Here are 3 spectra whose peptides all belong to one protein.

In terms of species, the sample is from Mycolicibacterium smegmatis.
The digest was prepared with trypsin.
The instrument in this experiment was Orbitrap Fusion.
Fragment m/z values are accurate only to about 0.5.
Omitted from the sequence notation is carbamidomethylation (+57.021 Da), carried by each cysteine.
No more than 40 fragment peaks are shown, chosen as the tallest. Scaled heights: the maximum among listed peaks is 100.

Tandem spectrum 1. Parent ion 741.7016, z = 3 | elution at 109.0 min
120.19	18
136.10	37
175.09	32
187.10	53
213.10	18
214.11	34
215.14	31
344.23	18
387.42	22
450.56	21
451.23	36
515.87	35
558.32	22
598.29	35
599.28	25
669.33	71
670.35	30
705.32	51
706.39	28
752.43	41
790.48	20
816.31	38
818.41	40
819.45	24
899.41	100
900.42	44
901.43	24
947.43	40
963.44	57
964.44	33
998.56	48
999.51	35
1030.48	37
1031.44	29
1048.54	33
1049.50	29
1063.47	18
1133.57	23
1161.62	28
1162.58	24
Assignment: ADRFSQIETLVFM(ox)AFFER (very high, 99%)
Assignments: y1 +R at 175.09; y3 +FE at 451.23; y4 +F at 598.29; y5 +A at 669.33; y6 +M(ox) at 816.31; y7 +F at 963.44; b2 +AD at 187.10; b6 at 705.32; b7 +I at 818.41; b8 +E at 947.43; b9 +T at 1048.54; b10 +L at 1161.62; b9-H2O++ at 515.87; a7 at 790.48; a10 at 1133.57; imm(F) at 120.19; y5 M+1 at 670.35; b6 M+1 at 706.39; b7 M+1 at 819.45; y7 M+1 at 964.44; b10 M+1 at 1162.58

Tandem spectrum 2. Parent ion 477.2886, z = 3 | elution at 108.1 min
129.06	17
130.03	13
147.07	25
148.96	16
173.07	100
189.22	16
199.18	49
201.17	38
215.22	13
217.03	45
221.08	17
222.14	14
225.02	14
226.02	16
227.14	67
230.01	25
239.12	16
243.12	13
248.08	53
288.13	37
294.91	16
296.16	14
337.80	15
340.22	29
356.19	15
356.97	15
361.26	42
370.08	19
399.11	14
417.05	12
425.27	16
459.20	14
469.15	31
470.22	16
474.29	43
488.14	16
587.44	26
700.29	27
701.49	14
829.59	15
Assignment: SITDALEILLITK (very high, 99%)
Assignments: y1 +K at 147.07; y2 +T at 248.08; y3 +I at 361.26; y4 +L at 474.29; y5 +L at 587.44; y7 +EI at 829.59; b2 +SI at 201.17; b4 +TD at 417.05; b5 +A at 488.14; y1-H2O at 129.06; b4-H2O at 399.11; a2 at 173.07

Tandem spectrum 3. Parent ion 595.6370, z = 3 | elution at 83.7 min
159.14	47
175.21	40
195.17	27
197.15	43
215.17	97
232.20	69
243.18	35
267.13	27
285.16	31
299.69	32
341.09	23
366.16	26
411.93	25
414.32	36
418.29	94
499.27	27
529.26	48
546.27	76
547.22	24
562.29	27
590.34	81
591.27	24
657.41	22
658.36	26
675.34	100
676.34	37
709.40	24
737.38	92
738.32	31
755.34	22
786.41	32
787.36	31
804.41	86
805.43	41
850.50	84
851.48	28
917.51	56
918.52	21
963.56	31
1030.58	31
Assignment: ELVEHFILEEQWGR (very high, 99%)
Assignments: y1 +R at 175.21; y2 +G at 232.20; y3 +W at 418.29; y4 +Q at 546.27; y5 +E at 675.34; y6 +E at 804.41; y7 +L at 917.51; y8 +I at 1030.58; b2 +EL at 243.18; b6 at 755.34; b6-H2O at 737.38; a2 at 215.17; imm(W) at 159.14; y4 M+1 at 547.22; y5 M+1 at 676.34; b6-H2O M+1 at 738.32; y6 M+1 at 805.43; y7 M+1 at 918.52

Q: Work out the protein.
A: Acyl-acyl-carrier protein desaturase DesA2 (desA2, I7GF12).

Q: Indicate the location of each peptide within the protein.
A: SITDALEILLITK (64-76), ELVEHFILEEQWGR (85-98), ADRFSQIETLVFMAFFER (143-160).

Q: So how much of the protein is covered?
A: Residues covered: 45; residues in the protein: 275; coverage: 16%.